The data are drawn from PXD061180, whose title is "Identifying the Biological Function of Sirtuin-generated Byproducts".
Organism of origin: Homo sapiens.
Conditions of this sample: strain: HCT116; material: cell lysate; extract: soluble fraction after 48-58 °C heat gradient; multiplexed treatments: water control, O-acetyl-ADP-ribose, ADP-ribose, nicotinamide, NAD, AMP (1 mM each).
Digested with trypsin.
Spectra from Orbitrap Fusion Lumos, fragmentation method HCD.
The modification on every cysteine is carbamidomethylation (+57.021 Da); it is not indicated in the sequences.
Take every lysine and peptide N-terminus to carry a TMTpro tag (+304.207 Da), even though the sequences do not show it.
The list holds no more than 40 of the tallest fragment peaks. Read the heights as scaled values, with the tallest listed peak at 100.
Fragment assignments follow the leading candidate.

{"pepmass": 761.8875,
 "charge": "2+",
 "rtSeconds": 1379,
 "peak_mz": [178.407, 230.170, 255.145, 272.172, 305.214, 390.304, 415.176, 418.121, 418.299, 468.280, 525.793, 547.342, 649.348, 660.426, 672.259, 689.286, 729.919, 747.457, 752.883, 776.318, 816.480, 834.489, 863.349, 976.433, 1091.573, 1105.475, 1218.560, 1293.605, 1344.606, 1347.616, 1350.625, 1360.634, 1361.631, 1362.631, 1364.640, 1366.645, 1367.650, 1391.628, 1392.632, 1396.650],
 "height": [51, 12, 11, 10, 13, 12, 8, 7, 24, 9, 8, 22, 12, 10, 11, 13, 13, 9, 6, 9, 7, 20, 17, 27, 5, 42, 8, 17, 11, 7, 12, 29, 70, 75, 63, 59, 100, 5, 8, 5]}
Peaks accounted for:
- y2, 272.172
- y5, 689.286
- y6, 776.318
- y7, 863.349
- y8, 976.433
- y9, 1105.475
- b1, 418.299
- b2, 547.342
- b3, 660.426
- b4, 747.457
- b5, 834.489
- b7, 1091.573
- y2-NH3, 255.145
- y3-NH3, 415.176
- y5-NH3, 672.259
- b5-H2O, 816.480
- a1, 390.304
- precursor-H2O++, 752.883
- internal-PCC, 418.121
- whole tag, 305.214
Proposed peptide: IEISSPCCPR [confident, 99%]
Modifications: only the fixed ones | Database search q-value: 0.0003 | Protein: Keratinocyte proline-rich protein (KPRP, Q5T749) | Taxon: Homo sapiens | Order not fixed by the main ion series: P6-C7, P9-R10